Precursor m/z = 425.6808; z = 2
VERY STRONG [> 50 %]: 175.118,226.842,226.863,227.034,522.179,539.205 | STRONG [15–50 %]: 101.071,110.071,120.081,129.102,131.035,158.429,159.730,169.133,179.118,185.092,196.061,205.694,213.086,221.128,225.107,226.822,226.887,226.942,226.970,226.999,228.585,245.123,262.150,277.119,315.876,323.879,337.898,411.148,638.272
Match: DPVQC[Methylthio]SR (very strong)
PTMs: methylthio (MMTS) blocking on C5
Molecular formula: C32H55N11O12S2
Monoisotopic mass: 849.3473 Da
Precursor error: -0.3 ppm
Share of listed intensity explained: 34%
Bonds covered: 5 of 6
Observed mass: 849.347 Da
Assignments: 175.118 y1 | 262.150 y2 | 411.148 y3 | 539.205 y4 | 638.272 y5 | 213.086 b2 | 245.123 y2-NH3 | 522.179 y4-NH3 | 185.092 a2 | 101.071 imm. Q

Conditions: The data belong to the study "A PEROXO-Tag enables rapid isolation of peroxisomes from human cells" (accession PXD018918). Sample: Homo sapiens. Sample conditions: strain: HEK293T; material: peroxisome immunoprecipitate; extract: anti-HA immunoprecipitation (PEROXO-IP); pool: Control-PEROXO and HA-PEROXO cells combined, high pH fractionated. For digestion, trypsin was used. What were the spectra measured on? Q Exactive HF-X.